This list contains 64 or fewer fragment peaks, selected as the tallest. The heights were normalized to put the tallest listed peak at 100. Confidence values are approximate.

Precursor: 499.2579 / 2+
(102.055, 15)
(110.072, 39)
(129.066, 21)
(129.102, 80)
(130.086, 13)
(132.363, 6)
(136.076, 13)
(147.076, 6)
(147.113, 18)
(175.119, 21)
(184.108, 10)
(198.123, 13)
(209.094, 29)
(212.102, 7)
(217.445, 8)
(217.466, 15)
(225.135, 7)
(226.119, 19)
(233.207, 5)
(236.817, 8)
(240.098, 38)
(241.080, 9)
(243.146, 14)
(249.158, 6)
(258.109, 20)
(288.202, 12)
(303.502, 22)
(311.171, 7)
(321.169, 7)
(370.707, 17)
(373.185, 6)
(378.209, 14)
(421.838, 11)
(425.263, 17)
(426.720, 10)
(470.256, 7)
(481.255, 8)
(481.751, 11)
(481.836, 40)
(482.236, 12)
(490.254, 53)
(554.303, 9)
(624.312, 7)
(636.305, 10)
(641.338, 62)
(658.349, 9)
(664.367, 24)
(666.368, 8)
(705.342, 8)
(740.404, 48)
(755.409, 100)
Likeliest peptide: EQVSEHIR (99%)
Modified residues: none
Calculated monoisotopic mass: 996.4989 Da
Precursor mass error: +2.4 ppm
Matched intensity: 38%
From protein: Aldo/keto reductase (KB449_23065, A0ABT6TM01)
Location: 317-324
Explained peaks: y5+ at 641.338; parent-H2O++ at 490.254; y6+ at 740.404; H immonium at 110.072; b2-H2O+ at 240.098; y1+ at 175.119; b2+ at 258.109; y6++ at 370.707; y3+ at 425.263; a1+ at 102.055; y2+ at 288.202; b2-NH3+ at 241.080; y4+ at 554.303; y5++ at 321.169; y5-NH3+ at 624.312

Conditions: The biological material was derived from Cohnella sp. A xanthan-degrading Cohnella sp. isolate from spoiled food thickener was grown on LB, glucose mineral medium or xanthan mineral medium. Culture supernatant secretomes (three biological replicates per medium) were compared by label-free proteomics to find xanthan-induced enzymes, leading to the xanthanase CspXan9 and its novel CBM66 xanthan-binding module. Proteins were cut into peptides with trypsin. Spectra were acquired by HCD fragmentation; the instrument was Q Exactive HF.